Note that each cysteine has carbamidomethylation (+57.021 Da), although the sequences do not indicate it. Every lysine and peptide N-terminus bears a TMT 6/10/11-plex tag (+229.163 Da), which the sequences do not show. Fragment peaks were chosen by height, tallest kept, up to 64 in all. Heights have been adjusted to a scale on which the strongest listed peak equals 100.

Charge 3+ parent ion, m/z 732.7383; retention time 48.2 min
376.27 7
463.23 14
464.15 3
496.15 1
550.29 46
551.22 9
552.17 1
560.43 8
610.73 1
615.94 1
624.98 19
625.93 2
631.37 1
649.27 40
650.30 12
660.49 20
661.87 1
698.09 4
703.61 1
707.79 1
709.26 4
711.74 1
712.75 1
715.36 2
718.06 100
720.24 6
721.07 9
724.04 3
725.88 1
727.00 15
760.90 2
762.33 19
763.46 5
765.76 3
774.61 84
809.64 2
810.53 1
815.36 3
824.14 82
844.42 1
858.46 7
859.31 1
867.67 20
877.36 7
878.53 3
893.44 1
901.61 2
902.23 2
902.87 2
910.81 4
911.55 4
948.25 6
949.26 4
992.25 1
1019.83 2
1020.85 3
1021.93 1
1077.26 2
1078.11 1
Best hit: RVNSSAFQEADIVSSK
P(correct): 99%
Formula: C89[13C]8H160N24[15N]2O31
Bonds covered: 8 of 15
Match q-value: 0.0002
Protein: MKIAA1400 protein (Pcdh10, Q80TE2)
Position in protein: 952-967
Taxon: Mus musculus
Order taken from the database: R1-Q8
What each peak is:
376.27 → y1+
463.23 → y2+
464.15 → y2+ isotope
550.29 → y3+
551.22 → y3+ isotope
560.43 → b8++
624.98 → b9++
649.27 → y4+
650.30 → y4+ isotope
660.49 → b10++
718.06 → b11++
727.00 → precursor-H2O+++
762.33 → y5+
763.46 → y5+ isotope
774.61 → b12++
824.14 → b13++
858.46 → b14-H2O++
867.67 → b14++
877.36 → y6+
878.53 → y6+ isotope
910.81 → b15++

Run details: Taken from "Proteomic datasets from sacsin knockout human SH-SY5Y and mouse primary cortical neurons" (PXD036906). Sample organism: Mus musculus. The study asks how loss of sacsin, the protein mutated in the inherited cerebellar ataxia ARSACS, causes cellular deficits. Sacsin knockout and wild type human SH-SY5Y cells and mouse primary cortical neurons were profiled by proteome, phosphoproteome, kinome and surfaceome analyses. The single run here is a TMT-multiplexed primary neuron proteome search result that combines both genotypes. Protease: trypsin. Method used for fragmentation: CID. The fragment scans are low resolution (about ±0.5 m/z).